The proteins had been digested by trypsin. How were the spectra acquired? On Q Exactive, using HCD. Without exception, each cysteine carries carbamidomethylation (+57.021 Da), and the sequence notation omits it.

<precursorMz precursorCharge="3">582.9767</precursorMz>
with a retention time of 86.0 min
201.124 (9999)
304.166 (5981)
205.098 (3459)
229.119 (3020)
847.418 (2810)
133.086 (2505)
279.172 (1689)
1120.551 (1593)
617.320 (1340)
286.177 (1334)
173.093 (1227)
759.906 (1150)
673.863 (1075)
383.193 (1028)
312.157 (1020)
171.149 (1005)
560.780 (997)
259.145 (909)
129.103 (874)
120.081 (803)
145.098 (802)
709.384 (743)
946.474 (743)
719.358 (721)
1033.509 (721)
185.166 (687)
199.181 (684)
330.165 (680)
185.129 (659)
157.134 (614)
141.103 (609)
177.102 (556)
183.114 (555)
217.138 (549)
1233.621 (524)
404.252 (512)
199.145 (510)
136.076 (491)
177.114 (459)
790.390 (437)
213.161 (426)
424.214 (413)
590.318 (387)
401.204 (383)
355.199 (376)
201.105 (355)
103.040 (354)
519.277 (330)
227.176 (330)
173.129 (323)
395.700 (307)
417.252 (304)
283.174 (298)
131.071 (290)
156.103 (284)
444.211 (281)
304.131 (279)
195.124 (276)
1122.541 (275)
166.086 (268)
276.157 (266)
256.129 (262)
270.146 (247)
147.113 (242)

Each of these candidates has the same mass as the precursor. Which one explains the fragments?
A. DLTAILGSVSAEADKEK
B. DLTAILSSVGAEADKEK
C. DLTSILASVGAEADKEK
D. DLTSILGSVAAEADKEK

DLTAILSSVGAEADKEK, candidate B. The number of matched b and y ions is 18 for A, 22 for B, 16 for C and 12 for D.

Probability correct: 0.99
Peaks accounted for:
129.10 → y1-H2O+
145.10 → int TA-CO
147.11 → y1+
157.13 → int AI-CO
173.09 → int TA
185.13 → int AI
199.18 → int IL-CO
201.12 → a2+
227.18 → int IL
229.12 → b2+
276.16 → y2+
286.18 → int LTA
312.16 → b3-H2O+
330.17 → b3+
383.19 → b4-H2O+
395.70 → y7++
401.20 → b4+
404.25 → y3+
424.21 → y8++
444.21 → int EADK
519.28 → y4+
560.78 → y11++
590.32 → y5+
617.32 → y12++
673.86 → y13++
709.38 → y14++
719.36 → y6+
759.91 → y15++
790.39 → y7+
847.42 → y8+
946.47 → y9+
1033.51 → y10+
1120.55 → y11+
1233.62 → y12+